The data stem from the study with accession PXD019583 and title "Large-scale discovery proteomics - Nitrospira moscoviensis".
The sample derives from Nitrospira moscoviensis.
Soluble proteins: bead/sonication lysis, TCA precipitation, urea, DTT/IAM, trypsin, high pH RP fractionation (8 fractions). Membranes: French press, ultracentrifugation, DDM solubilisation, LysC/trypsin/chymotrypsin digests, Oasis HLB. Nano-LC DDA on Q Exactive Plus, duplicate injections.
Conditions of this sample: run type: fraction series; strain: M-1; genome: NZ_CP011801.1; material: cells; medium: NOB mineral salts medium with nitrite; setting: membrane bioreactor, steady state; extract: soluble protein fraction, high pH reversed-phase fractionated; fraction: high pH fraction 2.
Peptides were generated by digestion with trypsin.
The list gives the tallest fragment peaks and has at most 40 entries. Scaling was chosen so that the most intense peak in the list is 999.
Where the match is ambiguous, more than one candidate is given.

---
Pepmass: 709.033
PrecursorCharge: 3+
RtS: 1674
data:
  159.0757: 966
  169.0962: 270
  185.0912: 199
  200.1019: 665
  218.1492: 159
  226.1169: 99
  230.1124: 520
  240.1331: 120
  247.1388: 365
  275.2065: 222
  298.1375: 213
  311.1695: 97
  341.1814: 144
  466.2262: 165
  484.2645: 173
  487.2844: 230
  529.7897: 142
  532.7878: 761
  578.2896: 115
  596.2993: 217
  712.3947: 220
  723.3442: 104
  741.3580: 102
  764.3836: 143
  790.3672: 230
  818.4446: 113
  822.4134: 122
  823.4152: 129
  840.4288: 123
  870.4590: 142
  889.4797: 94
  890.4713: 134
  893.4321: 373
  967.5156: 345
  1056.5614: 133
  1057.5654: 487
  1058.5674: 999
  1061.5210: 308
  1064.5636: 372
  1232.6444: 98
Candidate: KSPDPAPAEPAPPSAPQPDKK
Confidence in the match: 90%
Other possibilities: n/a
Modifications: none | Molecular formula: C94H149N25O31 | Monoisotopic mass: 2124.0851 Da | Explained intensity: 41%
What each peak is: 532.7878 is y10^2, 893.4321 is b9, 1064.5636 is y10, 967.5156 is y9, 1061.5210 is b11, 487.2844 is y4, 275.2065 is y2, 712.3947 is y6, 596.2993 is b6, 298.1375 is int PAE, 484.2645 is y9^2, 466.2262 is int PAPAE, 341.1814 is int PDK, 764.3836 is b8, 870.4590 is y8, 840.4288 is y17-H2O^2, 240.1331 is int APA, 578.2896 is b6-H2O